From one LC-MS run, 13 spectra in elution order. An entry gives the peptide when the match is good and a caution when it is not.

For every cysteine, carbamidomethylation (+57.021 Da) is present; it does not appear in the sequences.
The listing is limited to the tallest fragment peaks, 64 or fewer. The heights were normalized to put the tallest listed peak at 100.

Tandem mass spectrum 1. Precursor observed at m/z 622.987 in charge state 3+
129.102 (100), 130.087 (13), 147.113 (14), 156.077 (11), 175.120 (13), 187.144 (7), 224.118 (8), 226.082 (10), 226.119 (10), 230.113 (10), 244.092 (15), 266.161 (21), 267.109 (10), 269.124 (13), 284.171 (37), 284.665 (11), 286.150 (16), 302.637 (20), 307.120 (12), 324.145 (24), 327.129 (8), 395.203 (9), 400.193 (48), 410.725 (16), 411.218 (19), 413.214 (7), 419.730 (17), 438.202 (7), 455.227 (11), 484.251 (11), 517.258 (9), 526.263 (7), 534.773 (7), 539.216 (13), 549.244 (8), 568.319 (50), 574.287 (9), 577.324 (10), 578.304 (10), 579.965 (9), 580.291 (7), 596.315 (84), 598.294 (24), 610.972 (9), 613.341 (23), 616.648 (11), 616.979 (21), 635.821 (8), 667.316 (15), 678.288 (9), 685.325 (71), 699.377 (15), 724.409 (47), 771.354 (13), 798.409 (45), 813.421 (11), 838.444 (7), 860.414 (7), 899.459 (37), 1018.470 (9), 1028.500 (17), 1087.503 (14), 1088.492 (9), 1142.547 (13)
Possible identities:
- ERNPVKNETLSGQEHK at M+1: very high, 99%
Elemental formula: C77H128N26O28; Theoretical neutral mass: 1864.9391 Da; Cleavages seen: 12 of 15; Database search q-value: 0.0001; Taxon: Echinococcus multilocularis; Precursor neutral mass: 1865.939 Da (M+1 peak)
Peak annotations: 129.102 is y1-H2O, 130.087 is y1-NH3, 147.113 is y1, 226.082 is internal NE-H2O, 244.092 is internal NE, 266.161 is y2-H2O, 267.109 is internal EH, 269.124 is b2-NH3, 284.171 is y2, 286.150 is b2, 395.203 is y3-H2O, 400.193 is b3, 410.725 is b7-H2O(2+), 411.218 is b7-NH3(2+), 413.214 is y3, 419.730 is b7(2+), 484.251 is b8(2+), 526.263 is b9-NH3(2+), 534.773 is b9(2+), 568.319 is a5, 578.304 is b5-H2O, 596.315 is b5, 598.294 is y5, 616.648 is p-H2O(3+), 616.979 is p-NH3(3+), 635.821 is y11(2+), 667.316 is y6-H2O, 685.325 is y6, 724.409 is b6, 798.409 is y7, 838.444 is b7, 899.459 is y8, 1028.500 is y9, 1142.547 is y10

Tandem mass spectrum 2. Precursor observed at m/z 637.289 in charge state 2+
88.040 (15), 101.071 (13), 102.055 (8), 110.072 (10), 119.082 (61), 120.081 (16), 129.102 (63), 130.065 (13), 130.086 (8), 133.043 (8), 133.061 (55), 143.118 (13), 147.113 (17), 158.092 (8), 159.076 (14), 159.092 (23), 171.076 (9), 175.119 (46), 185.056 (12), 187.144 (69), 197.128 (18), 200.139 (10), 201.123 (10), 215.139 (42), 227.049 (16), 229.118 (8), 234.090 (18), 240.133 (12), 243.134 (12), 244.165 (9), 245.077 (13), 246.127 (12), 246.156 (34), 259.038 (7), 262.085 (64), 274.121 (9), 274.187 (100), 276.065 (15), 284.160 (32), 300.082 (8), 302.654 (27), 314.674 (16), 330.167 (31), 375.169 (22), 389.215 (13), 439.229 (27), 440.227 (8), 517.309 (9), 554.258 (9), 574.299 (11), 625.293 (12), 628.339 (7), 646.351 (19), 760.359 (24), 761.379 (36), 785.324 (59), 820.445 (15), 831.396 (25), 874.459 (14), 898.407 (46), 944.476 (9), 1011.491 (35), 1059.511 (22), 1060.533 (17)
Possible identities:
- TCLICADTYR at M+1: very high, 99%
Elemental formula: C52H85N15O18S2; Theoretical neutral mass: 1271.5638 Da; Cleavages seen: 7 of 9; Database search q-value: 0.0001; Taxon: Echinococcus multilocularis; Precursor neutral mass: 1272.563 Da (M+1 peak)
Peak annotations: 88.040 is imm D, 133.043 is imm C(cam), 158.092 is y1-NH3, 175.119 is y1, 234.090 is a2, 262.085 is b2, 375.169 is b3, 439.229 is y3, 554.258 is y4, 625.293 is y5, 785.324 is y6, 898.407 is y7, 1011.491 is y8

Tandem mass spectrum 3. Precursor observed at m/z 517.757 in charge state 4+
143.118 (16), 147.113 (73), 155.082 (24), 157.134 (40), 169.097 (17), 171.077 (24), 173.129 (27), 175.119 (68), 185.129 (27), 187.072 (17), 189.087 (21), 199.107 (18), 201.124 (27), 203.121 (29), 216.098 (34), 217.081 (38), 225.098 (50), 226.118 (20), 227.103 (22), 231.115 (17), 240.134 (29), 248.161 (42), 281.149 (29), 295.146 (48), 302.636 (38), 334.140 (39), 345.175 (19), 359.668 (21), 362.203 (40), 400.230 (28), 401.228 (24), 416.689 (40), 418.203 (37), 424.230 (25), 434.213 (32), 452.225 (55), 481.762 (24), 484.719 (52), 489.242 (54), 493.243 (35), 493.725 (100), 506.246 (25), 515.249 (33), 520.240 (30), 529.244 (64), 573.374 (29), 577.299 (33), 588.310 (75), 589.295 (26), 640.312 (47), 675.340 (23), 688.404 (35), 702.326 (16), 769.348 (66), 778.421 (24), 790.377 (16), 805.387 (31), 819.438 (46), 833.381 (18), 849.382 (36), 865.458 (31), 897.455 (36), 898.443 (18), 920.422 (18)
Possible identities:
- HSGIGHEGGPGALKEFMNTK at M+1: very high, 99%
Elemental formula: C89H139N27O28S; Theoretical neutral mass: 2066.0004 Da; Cleavages seen: 14 of 19; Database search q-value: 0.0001; Precursor neutral mass: 2066.999 Da (M+1 peak)
Peak annotations: 147.113 is y1, 155.082 is internal GP, 157.134 is internal AL-CO, 185.129 is internal AL, 187.072 is internal EG, 216.098 is internal NT, 225.098 is b2, 226.118 is internal PGA, 248.161 is y2, 295.146 is b6(2+), 345.175 is y3-NH3, 359.668 is b7(2+), 362.203 is y3, 416.689 is b9(2+), 424.230 is a5, 434.213 is b5-H2O, 452.225 is b5, 484.719 is b11-H2O(2+), 493.243 is y4, 493.725 is b11(2+), 520.240 is b12-H2O(2+), 529.244 is b12(2+), 640.312 is y5, 769.348 is y6, 897.455 is y7

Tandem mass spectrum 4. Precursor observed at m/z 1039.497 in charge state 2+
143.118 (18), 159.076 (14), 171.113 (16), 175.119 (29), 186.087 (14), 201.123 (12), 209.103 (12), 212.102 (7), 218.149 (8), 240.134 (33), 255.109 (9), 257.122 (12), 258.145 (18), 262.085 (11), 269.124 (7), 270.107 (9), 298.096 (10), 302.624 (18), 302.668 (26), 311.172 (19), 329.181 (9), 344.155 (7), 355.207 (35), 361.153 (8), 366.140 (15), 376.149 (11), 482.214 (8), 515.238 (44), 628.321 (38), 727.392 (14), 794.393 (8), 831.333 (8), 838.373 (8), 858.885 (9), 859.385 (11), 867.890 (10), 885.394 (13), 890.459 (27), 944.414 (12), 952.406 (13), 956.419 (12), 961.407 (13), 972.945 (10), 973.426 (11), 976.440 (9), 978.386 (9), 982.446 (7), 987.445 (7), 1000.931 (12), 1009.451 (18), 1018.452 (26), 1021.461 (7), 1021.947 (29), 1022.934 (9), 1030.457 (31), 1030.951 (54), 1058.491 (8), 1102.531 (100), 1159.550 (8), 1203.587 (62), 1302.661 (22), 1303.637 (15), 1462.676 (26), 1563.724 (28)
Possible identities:
- GLSAGQTCVTPDYVLCHAK at M+1: very high, 98%
Elemental formula: C88H141N25O29S2; Theoretical neutral mass: 2075.9768 Da; Cleavages seen: 14 of 18; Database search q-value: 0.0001; Taxon: Echinococcus multilocularis; Precursor neutral mass: 2076.979 Da (M+1 peak)
Peak annotations: 143.118 is a2, 159.076 is internal SA, 171.113 is b2, 186.087 is internal GQ, 201.123 is y2-NH3, 209.103 is internal HA, 218.149 is y2, 240.134 is b3-H2O, 257.122 is internal AGQ, 258.145 is b3, 262.085 is internal TC, 298.096 is internal CH, 311.172 is b4-H2O, 329.181 is b4, 344.155 is internal SAGQ, 355.207 is y3, 361.153 is internal TCV, 376.149 is internal PDY, 482.214 is internal LCHA, 515.238 is y4, 628.321 is y5, 727.392 is y6, 890.459 is y7, 1102.531 is y9, 1203.587 is y10, 1302.661 is y11, 1462.676 is y12, 1563.724 is y13

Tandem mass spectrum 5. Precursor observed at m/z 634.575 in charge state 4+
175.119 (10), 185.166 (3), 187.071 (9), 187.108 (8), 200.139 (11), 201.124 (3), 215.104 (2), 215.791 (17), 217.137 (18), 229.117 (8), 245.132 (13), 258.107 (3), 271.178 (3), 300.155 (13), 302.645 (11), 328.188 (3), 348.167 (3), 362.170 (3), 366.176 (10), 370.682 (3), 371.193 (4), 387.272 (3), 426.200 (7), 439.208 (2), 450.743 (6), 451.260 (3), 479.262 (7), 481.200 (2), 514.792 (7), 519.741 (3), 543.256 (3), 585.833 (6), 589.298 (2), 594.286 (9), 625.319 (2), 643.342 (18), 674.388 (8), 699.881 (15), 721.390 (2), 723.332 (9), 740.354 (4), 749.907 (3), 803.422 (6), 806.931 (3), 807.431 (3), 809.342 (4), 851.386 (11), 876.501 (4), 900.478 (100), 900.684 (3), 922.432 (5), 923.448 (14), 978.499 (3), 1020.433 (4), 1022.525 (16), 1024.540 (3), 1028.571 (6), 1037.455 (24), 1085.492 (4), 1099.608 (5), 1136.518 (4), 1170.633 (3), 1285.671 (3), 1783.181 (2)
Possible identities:
- IDHLDEQADVLDAAKPEASEVIR at M+1: very high, 99%
Elemental formula: C108H176N30O40; Theoretical neutral mass: 2533.2660 Da; Cleavages seen: 18 of 22; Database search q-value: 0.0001; Taxon: Echinococcus multilocularis; Precursor neutral mass: 2534.271 Da (M+1 peak)
Peak annotations: 175.119 is y1, 187.071 is internal AD, 187.108 is internal DV-CO, 200.139 is internal AK, 201.124 is a2, 215.104 is internal DV, 229.117 is b2, 258.107 is internal EQ, 271.178 is y2-NH3, 300.155 is internal LDA, 328.188 is internal DVL, 348.167 is b3-H2O, 362.170 is b6(2+), 366.176 is b3, 371.193 is internal LDAA, 387.272 is y3, 426.200 is b7(2+), 450.743 is y8(2+), 479.262 is b4, 514.792 is y9(2+), 585.833 is y11(2+), 594.286 is b5, 643.342 is y12(2+), 674.388 is y6, 699.881 is y13(2+), 723.332 is b6, 803.422 is y7, 806.931 is y15(2+), 807.431 is y15(2+) M+1, 851.386 is b7, 900.478 is y8, 922.432 is b8, 1020.433 is b9-NH3, 1028.571 is y9, 1037.455 is b9, 1099.608 is y10, 1136.518 is b10, 1170.633 is y11, 1285.671 is y12

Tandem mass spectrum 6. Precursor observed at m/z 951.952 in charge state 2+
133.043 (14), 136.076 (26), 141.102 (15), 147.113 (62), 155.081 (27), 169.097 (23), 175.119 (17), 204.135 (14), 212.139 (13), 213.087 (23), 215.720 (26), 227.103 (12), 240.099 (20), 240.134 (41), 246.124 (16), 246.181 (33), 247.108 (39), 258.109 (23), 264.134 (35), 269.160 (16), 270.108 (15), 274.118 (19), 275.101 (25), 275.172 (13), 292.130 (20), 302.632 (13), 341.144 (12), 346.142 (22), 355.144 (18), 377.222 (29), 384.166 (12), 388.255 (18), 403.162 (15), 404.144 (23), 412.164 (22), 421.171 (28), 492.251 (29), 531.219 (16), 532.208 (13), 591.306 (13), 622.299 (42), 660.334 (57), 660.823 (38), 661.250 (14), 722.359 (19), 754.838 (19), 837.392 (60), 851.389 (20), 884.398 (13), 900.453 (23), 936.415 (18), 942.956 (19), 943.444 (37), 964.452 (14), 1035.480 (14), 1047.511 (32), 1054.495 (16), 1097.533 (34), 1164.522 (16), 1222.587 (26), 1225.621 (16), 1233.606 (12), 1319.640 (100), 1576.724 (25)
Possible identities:
- TAGPPCPPAGIFDLSSCR: high, 90%
Elemental formula: C81H127N23O26S2; Theoretical neutral mass: 1901.8764 Da; Cleavages seen: 8 of 17; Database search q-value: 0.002; Taxon: Echinococcus multilocularis; Precursor neutral mass: 1901.889 Da
Peak annotations: 133.043 is imm C(cam), 155.081 is b2-H2O, 175.119 is y1, 355.144 is internal PPC, 412.164 is internal GPPC, 622.299 is y5, 837.392 is y15(2+), 884.398 is y7, 1054.495 is y9, 1222.587 is y11, 1319.640 is y12, 1576.724 is y14
Likely co-fragmented peptide: QYEQEKFVEMVDMVK, charge 2, m/z 951.95; its peaks: 147.113 is y1, 246.181 is y2, 292.130 is b2, 377.222 is y3, 421.171 is b3, 492.251 is y4, 722.359 is y6, 1097.533 is y9

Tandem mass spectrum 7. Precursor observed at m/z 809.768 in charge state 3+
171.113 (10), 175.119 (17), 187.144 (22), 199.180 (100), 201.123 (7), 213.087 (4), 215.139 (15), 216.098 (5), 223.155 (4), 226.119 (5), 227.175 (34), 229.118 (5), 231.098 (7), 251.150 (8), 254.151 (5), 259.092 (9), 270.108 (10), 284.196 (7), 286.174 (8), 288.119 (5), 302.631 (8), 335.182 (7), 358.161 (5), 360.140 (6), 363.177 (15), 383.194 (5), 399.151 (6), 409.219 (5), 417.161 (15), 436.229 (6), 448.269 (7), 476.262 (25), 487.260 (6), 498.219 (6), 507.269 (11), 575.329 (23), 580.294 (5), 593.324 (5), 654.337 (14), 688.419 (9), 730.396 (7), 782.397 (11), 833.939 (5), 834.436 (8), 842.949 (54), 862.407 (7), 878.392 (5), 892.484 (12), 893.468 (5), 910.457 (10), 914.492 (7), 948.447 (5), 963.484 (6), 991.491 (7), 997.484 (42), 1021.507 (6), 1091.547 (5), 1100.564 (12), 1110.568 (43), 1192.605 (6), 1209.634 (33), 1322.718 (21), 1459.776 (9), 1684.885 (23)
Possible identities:
- LLGTEEVPGAHLVISQQFAFNR at M+1: very high, 99%
Elemental formula: C110H172N30O32; Theoretical neutral mass: 2425.2754 Da; Cleavages seen: 15 of 21; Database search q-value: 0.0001; Precursor neutral mass: 2426.282 Da (M+1 peak)
Peak annotations: 171.113 is internal LG, 175.119 is y1, 199.180 is a2, 201.123 is internal IS, 213.087 is internal TE-H2O, 216.098 is internal SQ, 223.155 is internal HL-CO, 226.119 is internal PGA, 227.175 is b2, 229.118 is internal EV, 231.098 is internal TE, 251.150 is internal HL, 254.151 is internal VPG, 259.092 is internal EE, 270.108 is internal GTE-H2O, 284.196 is b3, 288.119 is internal GTE, 358.161 is internal EEV, 360.140 is internal TEE, 363.177 is internal PGAH, 383.194 is y6-NH3(2+), 417.161 is internal GTEE, 436.229 is y3, 476.262 is internal PGAHL, 507.269 is y4, 575.329 is internal PGAHLV, 654.337 is y5, 730.396 is y12(2+), 782.397 is y6, 833.939 is y15-H2O(2+), 834.436 is y15-NH3(2+), 842.949 is y15(2+), 892.484 is y16(2+), 910.457 is y7, 997.484 is y8, 1091.547 is y20-H2O(2+), 1100.564 is y20(2+), 1110.568 is y9, 1192.605 is y10-NH3, 1209.634 is y10, 1322.718 is y11, 1459.776 is y12, 1684.885 is y15

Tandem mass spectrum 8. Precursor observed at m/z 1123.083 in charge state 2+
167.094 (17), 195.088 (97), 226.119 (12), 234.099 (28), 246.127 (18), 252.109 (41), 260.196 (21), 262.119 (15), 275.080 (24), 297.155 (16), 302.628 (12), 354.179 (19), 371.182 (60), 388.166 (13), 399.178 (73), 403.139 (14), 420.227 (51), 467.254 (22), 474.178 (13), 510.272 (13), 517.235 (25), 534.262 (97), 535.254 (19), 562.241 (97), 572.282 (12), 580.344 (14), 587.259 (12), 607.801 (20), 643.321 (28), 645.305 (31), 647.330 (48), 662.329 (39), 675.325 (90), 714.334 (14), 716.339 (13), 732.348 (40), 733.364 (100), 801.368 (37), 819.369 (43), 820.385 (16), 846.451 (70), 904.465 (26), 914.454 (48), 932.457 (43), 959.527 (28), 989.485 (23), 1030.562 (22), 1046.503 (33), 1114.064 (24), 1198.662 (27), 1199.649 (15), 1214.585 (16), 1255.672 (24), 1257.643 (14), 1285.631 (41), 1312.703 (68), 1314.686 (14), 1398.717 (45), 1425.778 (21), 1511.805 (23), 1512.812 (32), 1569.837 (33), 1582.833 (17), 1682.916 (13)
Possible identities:
- HGGFYLGSIGGPAAILAQNCIK at M+1: very high, 99%
Elemental formula: C101H158N28O28S; Theoretical neutral mass: 2243.1521 Da; Cleavages seen: 18 of 21; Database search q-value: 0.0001; Taxon: Echinococcus multilocularis; Precursor neutral mass: 2244.151 Da (M+1 peak)
Peak annotations: 167.094 is a2, 195.088 is b2, 226.119 is internal GPA, 234.099 is b3-H2O, 252.109 is b3, 260.196 is y2, 262.119 is internal GGF, 275.080 is internal NC, 297.155 is internal GPAA, 371.182 is a4, 388.166 is internal NCI, 399.178 is b4, 403.139 is internal QNC, 420.227 is y3, 474.178 is internal AQNC, 562.241 is b5, 572.282 is b12(2+), 607.801 is b13(2+), 643.321 is b14(2+), 645.305 is y5-NH3, 647.330 is a6, 662.329 is y5, 675.325 is b6, 714.334 is b7-H2O, 716.339 is y6-NH3, 732.348 is b7, 733.364 is y6, 801.368 is b8-H2O, 819.369 is b8, 846.451 is y7, 904.465 is b19-NH3(2+), 914.454 is b9-H2O, 932.457 is b9, 959.527 is y8, 989.485 is b10, 1030.562 is y9, 1046.503 is b11, 1114.064 is p-NH3(2+), 1198.662 is y11, 1214.585 is b13, 1255.672 is y12, 1257.643 is a14, 1285.631 is b14, 1312.703 is y13, 1398.717 is b15, 1425.778 is y14, 1511.805 is b16, 1512.812 is y15, 1569.837 is y16, 1582.833 is b17, 1682.916 is y17

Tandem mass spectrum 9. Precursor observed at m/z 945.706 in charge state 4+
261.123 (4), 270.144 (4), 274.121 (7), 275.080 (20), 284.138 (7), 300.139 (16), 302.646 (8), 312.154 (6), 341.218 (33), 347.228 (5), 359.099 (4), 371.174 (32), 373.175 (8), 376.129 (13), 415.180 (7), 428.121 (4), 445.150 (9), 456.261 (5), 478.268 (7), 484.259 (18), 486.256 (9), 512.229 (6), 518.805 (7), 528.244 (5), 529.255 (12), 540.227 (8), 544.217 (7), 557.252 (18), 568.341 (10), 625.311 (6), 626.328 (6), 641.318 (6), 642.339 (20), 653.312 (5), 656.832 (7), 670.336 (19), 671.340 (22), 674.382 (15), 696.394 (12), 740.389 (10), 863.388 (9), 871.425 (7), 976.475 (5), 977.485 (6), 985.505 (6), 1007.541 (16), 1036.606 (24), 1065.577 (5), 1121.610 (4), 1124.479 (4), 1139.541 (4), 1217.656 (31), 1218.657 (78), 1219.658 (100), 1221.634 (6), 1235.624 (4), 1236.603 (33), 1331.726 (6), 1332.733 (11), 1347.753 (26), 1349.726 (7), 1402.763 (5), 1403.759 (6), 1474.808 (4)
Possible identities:
- CNTSVLDEADTPQDHEFWTALPDVPVKELEPPK at M+2: low, 60%
- another sequence or form: low, 40%
Precursor neutral mass: 3778.795 Da (M+2 peak)
Peak annotations: 275.080 is b2, 312.154 is internal PDV, 341.218 is y3, 359.099 is b3-NH3, 376.129 is b3, 445.150 is b4-H2O, 518.805 is y9(2+), 544.217 is b5-H2O, 568.341 is y10(2+), 674.382 is y12(2+), 696.394 is internal PVKELE, 1036.606 is y9, 1347.753 is y12

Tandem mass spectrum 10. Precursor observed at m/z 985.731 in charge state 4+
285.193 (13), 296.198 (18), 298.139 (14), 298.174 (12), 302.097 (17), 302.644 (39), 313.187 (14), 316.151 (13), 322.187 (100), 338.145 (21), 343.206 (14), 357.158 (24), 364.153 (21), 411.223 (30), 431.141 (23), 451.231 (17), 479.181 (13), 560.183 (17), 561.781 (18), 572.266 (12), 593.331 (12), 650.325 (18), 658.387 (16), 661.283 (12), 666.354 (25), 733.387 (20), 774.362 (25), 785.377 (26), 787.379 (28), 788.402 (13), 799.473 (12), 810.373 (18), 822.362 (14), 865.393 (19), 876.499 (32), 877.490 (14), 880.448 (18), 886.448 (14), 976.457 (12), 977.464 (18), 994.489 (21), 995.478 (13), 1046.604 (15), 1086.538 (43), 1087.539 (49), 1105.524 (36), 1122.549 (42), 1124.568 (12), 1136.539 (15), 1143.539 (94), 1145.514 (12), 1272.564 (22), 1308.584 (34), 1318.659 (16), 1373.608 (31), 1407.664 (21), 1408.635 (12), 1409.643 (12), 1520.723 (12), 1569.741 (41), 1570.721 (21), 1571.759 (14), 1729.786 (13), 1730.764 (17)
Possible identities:
- GAAIKEYFNQPVVDTFDISICPVTEPCVHNVDFR at M+2: high, 90%
Elemental formula: C176H265N45O54S2; Theoretical neutral mass: 3936.8815 Da; Cleavages seen: 15 of 33; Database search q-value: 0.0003; Taxon: Echinococcus multilocularis; Precursor neutral mass: 3938.895 Da (M+2 peak)
Peak annotations: 285.193 is a4, 296.198 is internal PVV, 298.139 is internal VDT-H2O, 298.174 is internal PVT, 313.187 is b4, 316.151 is internal VDT, 322.187 is y2, 357.158 is internal CPV, 411.223 is internal PVVD, 561.781 is b10(2+), 572.266 is y9(2+), 650.325 is y5, 733.387 is b7, 785.377 is y13(2+), 787.379 is y6, 865.393 is y14(2+), 880.448 is b8, 886.448 is y7, 977.464 is b9-NH3, 994.489 is b9, 1105.524 is b10-NH3, 1122.549 is b10, 1143.539 is y9, 1272.564 is y10, 1318.659 is b12, 1373.608 is y11, 1520.723 is y26-H2O(2+), 1569.741 is y13, 1729.786 is y14

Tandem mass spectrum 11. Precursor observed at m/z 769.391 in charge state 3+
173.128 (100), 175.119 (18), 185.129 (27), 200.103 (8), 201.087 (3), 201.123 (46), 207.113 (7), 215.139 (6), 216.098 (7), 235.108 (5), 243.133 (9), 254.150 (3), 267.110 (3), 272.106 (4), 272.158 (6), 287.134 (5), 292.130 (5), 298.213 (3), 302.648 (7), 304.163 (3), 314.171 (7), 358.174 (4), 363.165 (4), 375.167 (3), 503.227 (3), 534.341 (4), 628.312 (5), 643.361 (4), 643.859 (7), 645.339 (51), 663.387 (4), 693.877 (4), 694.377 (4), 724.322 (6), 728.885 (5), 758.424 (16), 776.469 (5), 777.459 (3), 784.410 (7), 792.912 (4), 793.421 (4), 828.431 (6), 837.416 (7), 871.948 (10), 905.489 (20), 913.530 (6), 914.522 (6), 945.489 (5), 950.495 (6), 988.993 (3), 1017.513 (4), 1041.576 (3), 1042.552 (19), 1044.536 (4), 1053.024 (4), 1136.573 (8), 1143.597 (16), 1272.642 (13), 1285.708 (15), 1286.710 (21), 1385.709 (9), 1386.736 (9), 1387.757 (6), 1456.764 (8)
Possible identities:
- SLAGSFSAQALETHFIPMIER at M+1: very high, 99%
Elemental formula: C103H161N27O31S; Theoretical neutral mass: 2304.1573 Da; Cleavages seen: 17 of 20; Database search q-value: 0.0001; Taxon: Echinococcus multilocularis; Precursor neutral mass: 2305.151 Da (M+1 peak)
Peak annotations: 173.128 is a2, 175.119 is y1, 185.129 is internal LA, 200.103 is internal AQ, 201.123 is b2, 207.113 is internal SF-CO, 215.139 is internal LE-CO, 216.098 is internal AGS, 235.108 is internal SF, 243.133 is internal LE, 254.150 is b3-H2O, 272.158 is b3, 287.134 is y2-NH3, 292.130 is internal GSF, 304.163 is y2, 314.171 is y5-H2O(2+), 358.174 is internal SAQA, 363.165 is internal AGSF, 628.312 is y5-NH3, 645.339 is y5, 728.885 is y12(2+), 758.424 is y6, 784.410 is y13-NH3(2+), 792.912 is y13(2+), 828.431 is y14(2+), 871.948 is y15(2+), 905.489 is y7, 945.489 is y16(2+), 988.993 is y17(2+), 1017.513 is y18(2+), 1042.552 is y8, 1053.024 is y19(2+), 1143.597 is y9, 1272.642 is y10, 1385.709 is y11, 1456.764 is y12

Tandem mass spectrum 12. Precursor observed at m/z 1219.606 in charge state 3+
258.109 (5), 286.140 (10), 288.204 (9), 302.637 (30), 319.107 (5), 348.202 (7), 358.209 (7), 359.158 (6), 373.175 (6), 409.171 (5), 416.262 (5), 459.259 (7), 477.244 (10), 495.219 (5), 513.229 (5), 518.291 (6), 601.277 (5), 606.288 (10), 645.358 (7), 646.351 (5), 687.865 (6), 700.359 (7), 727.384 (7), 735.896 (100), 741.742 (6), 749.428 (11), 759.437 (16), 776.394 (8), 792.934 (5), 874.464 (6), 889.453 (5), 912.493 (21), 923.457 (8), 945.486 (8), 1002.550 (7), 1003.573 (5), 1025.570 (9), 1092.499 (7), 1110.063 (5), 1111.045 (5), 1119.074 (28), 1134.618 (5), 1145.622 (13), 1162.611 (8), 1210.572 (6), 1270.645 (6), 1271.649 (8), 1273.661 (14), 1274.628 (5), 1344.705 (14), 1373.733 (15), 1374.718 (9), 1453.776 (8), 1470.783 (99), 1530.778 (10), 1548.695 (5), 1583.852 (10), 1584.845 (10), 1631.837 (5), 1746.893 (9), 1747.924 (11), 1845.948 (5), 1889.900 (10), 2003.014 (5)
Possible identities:
- GLDSSACSANFVETEQLVYLPPNHIYSFVQIR at M+2: moderate, 80%
- GLDSSACSANFVETEQ[Deamidated]LVYLPPNHIYSFVQIR at M+1: very low, 5%
- another sequence or form: very low, 15%
Taxon: Echinococcus multilocularis; Precursor neutral mass: 3655.796 Da (M+2 peak)
Peak annotations, taking the likeliest candidate: 258.109 is internal EQ, 286.140 is b3, 288.204 is y2, 319.107 is internal SAC, 359.158 is internal TEQ, 373.175 is b4, 416.262 is y3, 513.229 is b6-H2O, 727.384 is y12-NH3(2+), 735.896 is y12(2+), 749.428 is y6, 912.493 is y7, 1025.570 is y8, 1145.622 is y9-NH3, 1373.733 is y11, 1453.776 is y12-NH3, 1470.783 is y12, 1583.852 is y13, 1584.845 is y13 M+1

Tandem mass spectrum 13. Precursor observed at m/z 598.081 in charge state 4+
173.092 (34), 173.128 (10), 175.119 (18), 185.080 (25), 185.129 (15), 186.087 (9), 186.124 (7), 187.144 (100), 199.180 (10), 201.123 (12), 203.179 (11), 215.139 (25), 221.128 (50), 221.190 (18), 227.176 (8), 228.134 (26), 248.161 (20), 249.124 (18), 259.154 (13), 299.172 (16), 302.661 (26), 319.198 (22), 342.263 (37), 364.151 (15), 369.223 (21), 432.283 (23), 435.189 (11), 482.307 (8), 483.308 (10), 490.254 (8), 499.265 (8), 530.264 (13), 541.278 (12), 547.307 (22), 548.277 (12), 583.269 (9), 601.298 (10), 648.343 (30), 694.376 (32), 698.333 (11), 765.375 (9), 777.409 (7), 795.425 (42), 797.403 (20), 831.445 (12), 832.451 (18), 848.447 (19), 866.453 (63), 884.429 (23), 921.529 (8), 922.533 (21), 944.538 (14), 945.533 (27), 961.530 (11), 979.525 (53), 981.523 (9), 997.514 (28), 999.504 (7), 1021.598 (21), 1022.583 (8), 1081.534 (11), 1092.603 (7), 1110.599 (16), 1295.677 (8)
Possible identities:
- TLMSHQVSILNALIATFDLATK at M+2: very high, 99%
Elemental formula: C107H179N27O32S; Theoretical neutral mass: 2386.2930 Da; Cleavages seen: 14 of 21; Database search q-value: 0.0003; Taxon: Echinococcus multilocularis; Precursor neutral mass: 2388.295 Da (M+2 peak)
Peak annotations: 173.092 is internal AT, 173.128 is internal SI-CO, 185.129 is internal AL, 186.087 is internal NA, 187.144 is a2, 199.180 is internal IL-CO, 201.123 is internal SI, 215.139 is b2, 221.128 is internal TF-CO, 227.176 is internal IL, 228.134 is internal QV, 248.161 is y2, 249.124 is internal TF, 299.172 is internal LNA, 319.198 is y3, 364.151 is internal TFD, 432.283 is y4, 435.189 is internal ATFD, 490.254 is b9-H2O(2+), 499.265 is b9(2+), 547.307 is y5, 648.343 is b12(2+), 694.376 is y6, 698.333 is b6, 777.409 is y7-H2O, 795.425 is y7, 797.403 is b7, 848.447 is y8-H2O, 866.453 is y8, 884.429 is b8, 961.530 is y9-H2O, 997.514 is b9, 1110.599 is b10, 1295.677 is b12

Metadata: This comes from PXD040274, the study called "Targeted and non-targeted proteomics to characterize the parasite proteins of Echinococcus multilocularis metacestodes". Species: Echinococcus multilocularis. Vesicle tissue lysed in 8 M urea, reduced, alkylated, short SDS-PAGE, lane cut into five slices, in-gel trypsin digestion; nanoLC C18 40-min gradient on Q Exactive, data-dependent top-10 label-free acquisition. Conditions of this sample: material: metacestode vesicle tissue; method: nanoLC C18, Q Exactive, data-dependent label-free. Proteins were cut into peptides with trypsin. Acquired with HCD fragmentation.